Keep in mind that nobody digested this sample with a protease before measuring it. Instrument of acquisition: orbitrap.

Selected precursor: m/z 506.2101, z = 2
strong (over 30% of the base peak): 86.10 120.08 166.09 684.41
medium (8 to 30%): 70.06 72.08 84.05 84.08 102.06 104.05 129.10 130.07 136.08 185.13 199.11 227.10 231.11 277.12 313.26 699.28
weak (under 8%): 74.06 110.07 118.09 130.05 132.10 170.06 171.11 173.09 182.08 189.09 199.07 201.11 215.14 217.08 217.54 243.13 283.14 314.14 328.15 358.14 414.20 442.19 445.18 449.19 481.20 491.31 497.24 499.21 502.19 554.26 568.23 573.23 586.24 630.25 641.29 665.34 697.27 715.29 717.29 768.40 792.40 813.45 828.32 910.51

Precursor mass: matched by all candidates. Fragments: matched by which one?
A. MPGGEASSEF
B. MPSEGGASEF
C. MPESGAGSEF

Candidate C, MPESGAGSEF.

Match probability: 99%
Ion assignments: 120.08: immonium F, 166.09: y1, 102.06: immonium E, 70.06: immonium P, 277.12: y2-H2O, 227.10: internal PE, 699.28: b8-H2O, 199.11: internal PE-CO, 84.05: immonium E-H2O, 104.05: immonium M, 314.14: internal PES, 573.23: b6, 199.07: internal ES-H2O, 630.25: b7, 358.14: b3, 828.32: b9-H2O, 217.08: internal ES, 442.19: internal PESGA, 717.29: b8, 499.21: internal PESGAG, 189.09: internal ES-CO, 502.19: b5, 201.11: a2, 445.18: b4